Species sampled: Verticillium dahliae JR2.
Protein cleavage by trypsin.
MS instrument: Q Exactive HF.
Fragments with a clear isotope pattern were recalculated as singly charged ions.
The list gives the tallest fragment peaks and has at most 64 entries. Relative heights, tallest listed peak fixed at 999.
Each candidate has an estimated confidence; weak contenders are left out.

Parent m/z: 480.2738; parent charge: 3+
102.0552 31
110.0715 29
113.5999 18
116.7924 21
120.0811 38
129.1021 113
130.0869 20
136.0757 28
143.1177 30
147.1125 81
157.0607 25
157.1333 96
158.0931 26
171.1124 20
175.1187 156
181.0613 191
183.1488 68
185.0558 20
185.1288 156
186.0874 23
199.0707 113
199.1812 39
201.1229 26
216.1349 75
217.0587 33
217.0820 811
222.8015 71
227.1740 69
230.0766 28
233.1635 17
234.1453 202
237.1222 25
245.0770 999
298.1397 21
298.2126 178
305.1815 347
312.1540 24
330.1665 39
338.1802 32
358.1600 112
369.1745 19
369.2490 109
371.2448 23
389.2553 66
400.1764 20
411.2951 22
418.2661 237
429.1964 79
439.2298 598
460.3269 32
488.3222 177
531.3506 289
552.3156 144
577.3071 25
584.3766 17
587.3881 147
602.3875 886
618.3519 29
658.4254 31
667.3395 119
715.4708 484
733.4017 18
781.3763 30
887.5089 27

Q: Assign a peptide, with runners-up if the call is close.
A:
* KFIVVANDITYR	very high

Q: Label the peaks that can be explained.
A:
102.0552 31 unknown
110.0715 29 unknown
113.5999 18 unknown
116.7924 21 unknown
120.0811 38 immonium F
129.1021 113 unknown
130.0869 20 unknown
136.0757 28 immonium Y
143.1177 30 unknown
147.1125 81 unknown
157.0607 25 unknown
157.1333 96 unknown
158.0931 26 y1-NH3
171.1124 20 unknown
175.1187 156 y1
181.0613 191 unknown
183.1488 68 unknown
185.0558 20 unknown
185.1288 156 unknown
186.0874 23 unknown
199.0707 113 unknown
199.1812 39 unknown
201.1229 26 unknown
216.1349 75 unknown
217.0587 33 unknown
217.0820 811 unknown
222.8015 71 unknown
227.1740 69 unknown
230.0766 28 unknown
233.1635 17 unknown
234.1453 202 unknown
237.1222 25 unknown
245.0770 999 unknown
298.1397 21 unknown
298.2126 178 unknown
305.1815 347 unknown
312.1540 24 internal-DIT-H2O
330.1665 39 internal-DIT
338.1802 32 y2
358.1600 112 unknown
369.1745 19 unknown
369.2490 109 unknown
371.2448 23 b3-H2O
389.2553 66 b3
400.1764 20 unknown
411.2951 22 unknown
418.2661 237 unknown
429.1964 79 unknown
439.2298 598 y3
460.3269 32 a4
488.3222 177 b4
531.3506 289 unknown
552.3156 144 y4
577.3071 25 unknown
584.3766 17 unknown
587.3881 147 b5
602.3875 886 unknown
618.3519 29 unknown
658.4254 31 b6
667.3395 119 y5
715.4708 484 unknown
733.4017 18 unknown
781.3763 30 y6
887.5089 27 b8